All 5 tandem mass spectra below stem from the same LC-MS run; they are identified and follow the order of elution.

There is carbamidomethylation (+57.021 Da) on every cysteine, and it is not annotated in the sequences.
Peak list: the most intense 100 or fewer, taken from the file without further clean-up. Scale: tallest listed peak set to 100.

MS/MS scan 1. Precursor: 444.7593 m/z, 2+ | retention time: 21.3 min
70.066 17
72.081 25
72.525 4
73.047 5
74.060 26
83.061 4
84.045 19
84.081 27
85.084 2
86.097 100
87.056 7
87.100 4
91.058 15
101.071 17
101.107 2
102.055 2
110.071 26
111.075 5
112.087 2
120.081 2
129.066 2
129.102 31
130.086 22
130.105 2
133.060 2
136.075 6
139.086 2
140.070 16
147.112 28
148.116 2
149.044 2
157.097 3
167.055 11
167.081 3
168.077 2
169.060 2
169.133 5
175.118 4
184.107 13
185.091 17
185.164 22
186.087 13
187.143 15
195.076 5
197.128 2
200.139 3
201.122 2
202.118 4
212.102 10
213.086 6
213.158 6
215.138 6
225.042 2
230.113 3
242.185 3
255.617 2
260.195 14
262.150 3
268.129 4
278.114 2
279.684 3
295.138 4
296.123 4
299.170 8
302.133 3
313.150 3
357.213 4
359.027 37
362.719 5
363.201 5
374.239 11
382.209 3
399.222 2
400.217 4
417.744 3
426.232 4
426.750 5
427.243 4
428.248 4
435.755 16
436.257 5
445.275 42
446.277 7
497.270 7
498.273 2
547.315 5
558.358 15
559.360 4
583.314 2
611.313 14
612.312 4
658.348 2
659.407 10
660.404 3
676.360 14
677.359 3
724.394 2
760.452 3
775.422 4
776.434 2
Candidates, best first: {"QTTLANLK": 0.99}
Ions assigned: 147.112 -> y1 +K; 260.195 -> y2 +L; 374.239 -> y3 +N; 558.358 -> y5 +LA; 279.684 -> y5++; 659.407 -> y6 +T; 760.452 -> y7 +T; 230.113 -> b2 +QT; 129.102 -> y1-H2O; 130.086 -> y1-NH3; 242.185 -> y2-H2O; 357.213 -> y3-NH3; 428.248 -> y4-NH3; 212.102 -> b2-H2O; 213.086 -> b2-NH3; 313.150 -> b3-H2O; 426.232 -> b4-H2O; 497.270 -> b5-H2O; 611.313 -> b6-H2O; 724.394 -> b7-H2O; 101.071 -> a1; 202.118 -> a2; 435.755 -> p-H2O++; 299.170 -> LAN internal; 400.217 -> TLAN internal; 74.060 -> imm(T); 84.045 -> imm(Q-NH3); 84.081 -> imm(K-NH3); 86.097 -> imm(L/I); 87.056 -> imm(N); 101.107 -> imm(K); 85.084 -> imm(K-NH3) isotope; 87.100 -> imm(L/I) isotope; 130.105 -> y1-H2O isotope; 148.116 -> y1 isotope; 436.257 -> p-H2O++ isotope; 498.273 -> b5-H2O isotope; 559.360 -> y5 isotope; 612.312 -> b6-H2O isotope

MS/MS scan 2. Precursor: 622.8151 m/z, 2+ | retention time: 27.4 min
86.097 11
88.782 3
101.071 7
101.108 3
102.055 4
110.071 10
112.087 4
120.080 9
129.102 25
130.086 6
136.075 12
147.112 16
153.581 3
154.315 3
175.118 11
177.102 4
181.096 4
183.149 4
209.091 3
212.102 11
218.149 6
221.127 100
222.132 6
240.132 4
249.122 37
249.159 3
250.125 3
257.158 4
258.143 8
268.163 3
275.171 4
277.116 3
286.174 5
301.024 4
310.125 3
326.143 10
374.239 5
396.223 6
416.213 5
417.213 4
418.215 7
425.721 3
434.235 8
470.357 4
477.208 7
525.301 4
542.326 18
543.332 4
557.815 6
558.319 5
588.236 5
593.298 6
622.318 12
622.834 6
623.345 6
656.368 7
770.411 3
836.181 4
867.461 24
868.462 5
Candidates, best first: {"TFEPNNPAVQK": 0.99}
Ions assigned: 147.112 -> y1 +K; 275.171 -> y2 +Q; 374.239 -> y3 +V; 542.326 -> y5 +PA; 656.368 -> y6 +N; 770.411 -> y7 +N; 867.461 -> y8 +P; 434.235 -> y8++; 249.122 -> b2 +TF; 129.102 -> y1-H2O; 130.086 -> y1-NH3; 257.158 -> y2-H2O; 258.143 -> y2-NH3; 525.301 -> y5-NH3; 425.721 -> y8-NH3++; 221.127 -> a2; 212.102 -> PN internal; 268.163 -> PAV internal; 277.116 -> FE internal; 326.143 -> PNN internal; 396.223 -> PAVQ internal; 593.298 -> PNNPAV internal; 101.071 -> imm(Q); 101.108 -> imm(K); 102.055 -> imm(E); 120.080 -> imm(F); 222.132 -> a2 isotope; 250.125 -> b2 isotope; 543.332 -> y5 isotope; 868.462 -> y8 isotope

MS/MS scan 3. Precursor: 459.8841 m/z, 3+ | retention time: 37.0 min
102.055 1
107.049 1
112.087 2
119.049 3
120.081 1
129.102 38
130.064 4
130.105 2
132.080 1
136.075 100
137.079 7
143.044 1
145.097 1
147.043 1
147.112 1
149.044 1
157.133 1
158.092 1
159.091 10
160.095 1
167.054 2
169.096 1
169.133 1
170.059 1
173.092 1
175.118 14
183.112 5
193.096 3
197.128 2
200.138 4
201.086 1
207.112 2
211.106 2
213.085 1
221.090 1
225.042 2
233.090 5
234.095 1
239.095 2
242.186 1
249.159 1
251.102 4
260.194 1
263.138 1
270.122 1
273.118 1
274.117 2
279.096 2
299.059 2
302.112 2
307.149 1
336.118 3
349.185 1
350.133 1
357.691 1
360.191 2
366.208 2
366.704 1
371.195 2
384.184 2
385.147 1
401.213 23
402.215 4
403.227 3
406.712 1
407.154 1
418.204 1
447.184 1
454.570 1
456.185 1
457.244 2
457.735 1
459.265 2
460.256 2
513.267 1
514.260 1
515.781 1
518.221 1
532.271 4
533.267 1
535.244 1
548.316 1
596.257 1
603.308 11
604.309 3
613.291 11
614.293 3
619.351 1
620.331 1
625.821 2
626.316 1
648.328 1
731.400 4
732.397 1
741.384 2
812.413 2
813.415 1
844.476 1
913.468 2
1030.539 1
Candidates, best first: {"YDWTAKPDPER": 0.99}
Ions assigned: 175.118 -> y1 +R; 401.213 -> y3 +PE; 613.291 -> y5 +PD; 307.149 -> y5++; 741.384 -> y6 +K; 371.195 -> y6++; 406.712 -> y7++ +A; 913.468 -> y8 +T; 279.096 -> b2 +YD; 158.092 -> y1-NH3; 384.184 -> y3-NH3; 251.102 -> a2; 145.097 -> TA-CO internal; 173.092 -> TA internal; 200.138 -> AK internal; 213.085 -> PD internal; 274.117 -> DW-CO internal; 302.112 -> DW internal; 102.055 -> imm(E); 112.087 -> imm(R-NH3); 136.075 -> imm(Y); 159.091 -> imm(W); 137.079 -> imm(Y) isotope; 160.095 -> imm(W) isotope; 402.215 -> y3 isotope; 614.293 -> y5 isotope

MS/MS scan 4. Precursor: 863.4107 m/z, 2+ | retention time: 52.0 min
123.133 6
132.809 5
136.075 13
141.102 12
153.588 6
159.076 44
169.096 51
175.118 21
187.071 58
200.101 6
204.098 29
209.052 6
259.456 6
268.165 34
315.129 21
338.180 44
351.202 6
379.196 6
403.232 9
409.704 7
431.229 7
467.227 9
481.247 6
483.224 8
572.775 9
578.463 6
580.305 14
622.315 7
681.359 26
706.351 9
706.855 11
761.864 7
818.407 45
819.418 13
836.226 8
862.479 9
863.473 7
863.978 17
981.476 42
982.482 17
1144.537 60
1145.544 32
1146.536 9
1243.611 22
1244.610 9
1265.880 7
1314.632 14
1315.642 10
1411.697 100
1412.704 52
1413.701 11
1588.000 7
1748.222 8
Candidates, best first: {"DAQPAVYYHTIEYR": 0.99}
Ions assigned: 175.118 -> y1 +R; 338.180 -> y2 +Y; 467.227 -> y3 +E; 580.305 -> y4 +I; 681.359 -> y5 +T; 818.407 -> y6 +H; 981.476 -> y7 +Y; 1144.537 -> y8 +Y; 572.775 -> y8++; 1243.611 -> y9 +V; 622.315 -> y9++; 1314.632 -> y10 +A; 1411.697 -> y11 +P; 706.351 -> y11++; 187.071 -> b2 +DA; 315.129 -> b3 +Q; 483.224 -> b5 +PA; 761.864 -> y12-NH3++; 159.076 -> a2; 141.102 -> PA-CO internal; 169.096 -> PA internal; 200.101 -> AQ internal; 268.165 -> PAV internal; 431.229 -> PAVY internal; 136.075 -> imm(Y); 706.855 -> y11++ isotope; 982.482 -> y7 isotope; 1145.544 -> y8 isotope; 1244.610 -> y9 isotope; 1315.642 -> y10 isotope; 1412.704 -> y11 isotope; 1413.701 -> y11 2nd isotope

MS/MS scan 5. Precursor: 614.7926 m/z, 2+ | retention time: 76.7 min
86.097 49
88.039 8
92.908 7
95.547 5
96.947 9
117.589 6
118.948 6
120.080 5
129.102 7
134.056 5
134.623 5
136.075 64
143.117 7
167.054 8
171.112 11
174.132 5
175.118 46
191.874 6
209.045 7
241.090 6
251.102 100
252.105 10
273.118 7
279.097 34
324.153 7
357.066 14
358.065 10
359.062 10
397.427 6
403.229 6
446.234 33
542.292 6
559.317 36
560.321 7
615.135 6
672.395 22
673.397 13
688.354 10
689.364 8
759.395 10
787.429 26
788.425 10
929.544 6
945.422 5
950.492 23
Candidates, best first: {"DYYDILGVDR": 0.99}
Ions assigned: 175.118 -> y1 +R; 446.234 -> y4 +GVD; 559.317 -> y5 +L; 787.429 -> y7 +DI; 950.492 -> y8 +Y; 279.097 -> b2 +DY; 273.118 -> y2-NH3; 542.292 -> y5-NH3; 88.039 -> a1; 251.102 -> a2; 143.117 -> LG-CO internal; 171.112 -> LG internal; 86.097 -> imm(L/I); 136.075 -> imm(Y); 252.105 -> a2 isotope; 560.321 -> y5 isotope; 788.425 -> y7 isotope

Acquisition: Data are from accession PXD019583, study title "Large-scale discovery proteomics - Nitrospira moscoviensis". Source organism: Nitrospira moscoviensis. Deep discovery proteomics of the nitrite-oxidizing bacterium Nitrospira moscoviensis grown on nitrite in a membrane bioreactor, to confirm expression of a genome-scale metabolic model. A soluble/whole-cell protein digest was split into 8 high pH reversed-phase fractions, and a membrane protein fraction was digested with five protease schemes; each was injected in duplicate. Sample details: run type: fraction series; strain: M-1; genome: NZ_CP011801.1; material: cells; medium: NOB mineral salts medium with nitrite; setting: membrane bioreactor, steady state; extract: soluble protein fraction, high pH reversed-phase fractionated; fraction: high pH fraction 3. The digestion used trypsin. The data come from Q Exactive.